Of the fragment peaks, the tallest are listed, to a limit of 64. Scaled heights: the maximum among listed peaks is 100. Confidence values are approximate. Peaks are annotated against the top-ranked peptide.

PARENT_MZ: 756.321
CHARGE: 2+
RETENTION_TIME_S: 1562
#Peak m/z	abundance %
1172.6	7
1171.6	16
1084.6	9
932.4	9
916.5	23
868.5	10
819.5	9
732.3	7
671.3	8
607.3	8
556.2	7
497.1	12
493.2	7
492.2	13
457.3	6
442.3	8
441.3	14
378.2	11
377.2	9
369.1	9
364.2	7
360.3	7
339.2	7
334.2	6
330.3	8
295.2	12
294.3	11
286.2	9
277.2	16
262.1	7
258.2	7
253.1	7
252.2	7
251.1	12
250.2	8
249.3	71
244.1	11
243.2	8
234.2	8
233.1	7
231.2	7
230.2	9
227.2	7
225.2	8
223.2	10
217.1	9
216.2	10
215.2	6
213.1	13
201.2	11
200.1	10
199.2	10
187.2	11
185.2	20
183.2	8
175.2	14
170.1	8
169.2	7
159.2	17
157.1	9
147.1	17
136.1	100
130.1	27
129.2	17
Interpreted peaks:
- 147.1: y1
- 294.3: y2
- 441.3: y3
- 556.2: y4
- 671.3: y5
- 932.4: y7
- 277.2: b2
- 364.2: b3
- 129.2: y1-H2O
- 130.1: y1-NH3
- 249.3: a2
- 136.1: imm Y
Candidate sequences:
- LYSSENFDDFM[Oxidation]K (prob. 0.99)
Modifications: oxidation on M11 | Elemental formula: C67H94N14O24S | Share of listed intensity explained: 38% | Backbone bonds with an ion: 8 of 11 | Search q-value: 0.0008 | Source protein: Fatty acid-binding protein, muscle (Fabp, Q76LA4) | Measured neutral mass: 1510.627 Da | Residues the ladder does not order: L1-Y2, S4-E5, N6-F7

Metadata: Taxon: Apis mellifera. Experimental condition: material: hemocytes; extract: cell-surface tryptic shaving peptides. Protease: trypsin. Mass spectrometer Orbitrap Exploris 240, fragmentation HCD. Low-resolution MS/MS; allow 0.5 m/z on fragment masses.